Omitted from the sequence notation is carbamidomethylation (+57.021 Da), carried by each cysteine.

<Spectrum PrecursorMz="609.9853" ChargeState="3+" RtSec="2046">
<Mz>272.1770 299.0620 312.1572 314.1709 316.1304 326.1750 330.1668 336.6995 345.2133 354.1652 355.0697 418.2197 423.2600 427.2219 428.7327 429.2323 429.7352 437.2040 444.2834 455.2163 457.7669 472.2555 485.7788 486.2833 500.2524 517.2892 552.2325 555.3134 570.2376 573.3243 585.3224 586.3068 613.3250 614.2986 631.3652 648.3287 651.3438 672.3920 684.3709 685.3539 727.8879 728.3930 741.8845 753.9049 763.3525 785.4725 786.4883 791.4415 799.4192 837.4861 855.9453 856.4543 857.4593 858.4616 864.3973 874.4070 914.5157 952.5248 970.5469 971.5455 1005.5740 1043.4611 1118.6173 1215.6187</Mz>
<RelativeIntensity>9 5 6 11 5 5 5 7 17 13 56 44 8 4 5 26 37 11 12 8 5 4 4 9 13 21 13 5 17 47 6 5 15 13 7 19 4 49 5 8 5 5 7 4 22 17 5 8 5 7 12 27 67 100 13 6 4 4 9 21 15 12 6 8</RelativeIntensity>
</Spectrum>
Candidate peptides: {"ALEWIADDELVEVTPK": "almost certain, 99%"}
Modified residues: none; Formula: C83H130N18O28; Monoisotopic mass: 1826.9302 Da; Error: +2.1 ppm; Explained intensity: 29%; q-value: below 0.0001; Source protein: Large ribosomal subunit assembly factor BipA (typA, Q1D6Z7); Organism: Myxococcus xanthus; Residues whose order the peaks leave open: L2-E3, T14-K16
Peaks accounted for:
312.1572 EVT-18 internal
314.1709 b3
330.1668 EVT internal
336.6995 y6^2
345.2133 y3
427.2219 EVTP internal
429.2323 VEVT internal
444.2834 y4
457.7669 y8^2
472.2555 a4
500.2524 b4
555.3134 y5-18
573.3243 y5
586.3068 y15^3
613.3250 b5
672.3920 y6
684.3709 b6
785.4725 y7
914.5157 y8
1043.4611 b9
1215.6187 y11

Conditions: Biological source: Myxococcus xanthus DK 1622. The sample: strain: DK1622 background; material: cells. Digestion of the proteins employed trypsin. Tandem mass spectra were obtained on Orbitrap Exploris 480 by means of HCD fragmentation.